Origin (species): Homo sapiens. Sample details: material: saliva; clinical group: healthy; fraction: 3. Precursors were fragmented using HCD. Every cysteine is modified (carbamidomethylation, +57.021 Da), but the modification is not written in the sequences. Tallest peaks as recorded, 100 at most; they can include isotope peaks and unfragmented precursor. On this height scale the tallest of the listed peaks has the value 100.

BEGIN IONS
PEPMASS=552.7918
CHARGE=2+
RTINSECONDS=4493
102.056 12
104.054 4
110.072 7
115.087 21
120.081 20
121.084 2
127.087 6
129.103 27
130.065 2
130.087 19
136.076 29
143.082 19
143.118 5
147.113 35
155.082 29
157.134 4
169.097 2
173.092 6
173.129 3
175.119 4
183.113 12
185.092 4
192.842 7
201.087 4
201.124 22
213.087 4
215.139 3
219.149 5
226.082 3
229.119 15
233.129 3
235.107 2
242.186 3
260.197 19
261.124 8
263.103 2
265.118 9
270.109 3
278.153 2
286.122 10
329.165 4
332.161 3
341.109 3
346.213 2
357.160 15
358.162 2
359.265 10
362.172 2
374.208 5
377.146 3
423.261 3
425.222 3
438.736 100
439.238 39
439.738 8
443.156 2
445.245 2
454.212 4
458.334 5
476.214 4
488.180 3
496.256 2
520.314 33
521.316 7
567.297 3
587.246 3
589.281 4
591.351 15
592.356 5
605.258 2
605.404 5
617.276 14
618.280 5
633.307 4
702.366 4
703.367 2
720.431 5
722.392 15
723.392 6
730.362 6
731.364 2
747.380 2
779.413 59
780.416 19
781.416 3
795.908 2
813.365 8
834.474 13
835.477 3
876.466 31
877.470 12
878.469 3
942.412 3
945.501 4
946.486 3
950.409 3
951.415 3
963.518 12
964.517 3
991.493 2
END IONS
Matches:
#1 LDPGMAPYIK [99%]
Mods: none
Chemical formula: C51H81N11O14S
Calculated monoisotopic mass: 1103.5685 Da
Mass error: +0.5 ppm
Share of listed intensity explained: 69%
Cleavages seen: 9 of 9
Protein match: Protein PRRC1 (PRRC1, Q96M27)
Species: Homo sapiens
Order not shown by the fragments: none
Marked peaks: 438.736 y(8)(2+), 779.413 y(7), 439.238 y(8)(2+) M+1, 147.113 y(1), 520.314 y(4), 876.466 y(8), 136.076 immonium Y, 155.082 internal PG, 129.103 y(1)-H2O, 201.124 a(2), 780.416 y(7) M+1, 260.197 y(2), 130.087 y(1)-NH3, 591.351 y(5), 229.119 b(2), 722.392 y(6), 357.160 internal PGMA, 617.276 internal PGMAPY, 877.470 y(8) M+1, 286.122 internal PGM, 439.738 y(8)(2+) M+2, 261.124 internal PY, 521.316 y(4) M+1, 127.087 internal PG-CO, 723.392 y(6) M+1, 592.356 y(5) M+1, 618.280 internal PGMAPY M+1, 374.208 internal PYI, 185.092 internal DP-CO, 454.212 internal PGMAP, 213.087 internal DP, 104.054 immonium M, 781.416 y(7) M+2, 233.129 internal PY-CO, 242.186 y(2)-H2O, 270.109 internal DPG, 423.261 y(3), 332.161 internal APY, 878.469 y(8) M+2, 991.493 y(9), 169.097 internal AP, 445.245 internal APYI, 358.162 internal PGMA M+1